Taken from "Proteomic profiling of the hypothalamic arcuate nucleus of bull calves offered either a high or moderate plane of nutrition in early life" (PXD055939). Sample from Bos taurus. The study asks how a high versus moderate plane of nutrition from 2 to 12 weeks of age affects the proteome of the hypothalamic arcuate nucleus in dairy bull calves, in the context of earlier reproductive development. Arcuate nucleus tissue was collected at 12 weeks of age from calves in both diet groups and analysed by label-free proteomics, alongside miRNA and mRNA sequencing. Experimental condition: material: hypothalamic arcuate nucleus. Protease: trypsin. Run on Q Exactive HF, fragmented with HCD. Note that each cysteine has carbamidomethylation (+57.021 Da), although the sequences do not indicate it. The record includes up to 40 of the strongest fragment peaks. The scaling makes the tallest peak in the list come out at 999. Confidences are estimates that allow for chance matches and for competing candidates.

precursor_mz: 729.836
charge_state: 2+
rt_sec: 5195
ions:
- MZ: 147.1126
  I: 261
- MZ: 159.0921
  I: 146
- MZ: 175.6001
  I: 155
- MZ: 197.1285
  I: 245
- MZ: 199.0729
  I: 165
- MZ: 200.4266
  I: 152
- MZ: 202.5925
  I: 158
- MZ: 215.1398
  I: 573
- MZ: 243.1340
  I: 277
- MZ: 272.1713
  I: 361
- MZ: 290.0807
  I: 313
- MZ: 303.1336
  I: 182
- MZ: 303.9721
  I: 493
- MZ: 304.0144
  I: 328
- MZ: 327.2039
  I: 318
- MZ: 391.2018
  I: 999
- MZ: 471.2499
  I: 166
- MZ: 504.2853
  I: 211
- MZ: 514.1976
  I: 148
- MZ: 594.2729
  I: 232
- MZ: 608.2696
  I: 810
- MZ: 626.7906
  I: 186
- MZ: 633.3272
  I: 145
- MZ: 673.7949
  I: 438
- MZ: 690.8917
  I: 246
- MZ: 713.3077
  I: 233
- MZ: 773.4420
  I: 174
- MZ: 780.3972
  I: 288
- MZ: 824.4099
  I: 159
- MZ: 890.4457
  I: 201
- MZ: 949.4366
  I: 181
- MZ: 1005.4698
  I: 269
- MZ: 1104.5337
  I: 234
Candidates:
1) ELCEFFEIPM(ox)K 99%
Modifications: oxidation on M10 | Theoretical neutral mass: 1457.6571 Da | Explained intensity: 34% | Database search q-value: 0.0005 | Protein: Glycerol kinase (GK, Q0IID9) | Organism: Bos taurus
Fragment matches: {"y1": 147.11, "a2": 215.14, "b2": 243.13, "y3-CH4SO": 327.20, "y3": 391.20, "y4": 504.29, "b4-H2O": 514.20, "y5": 633.33, "y6": 780.40}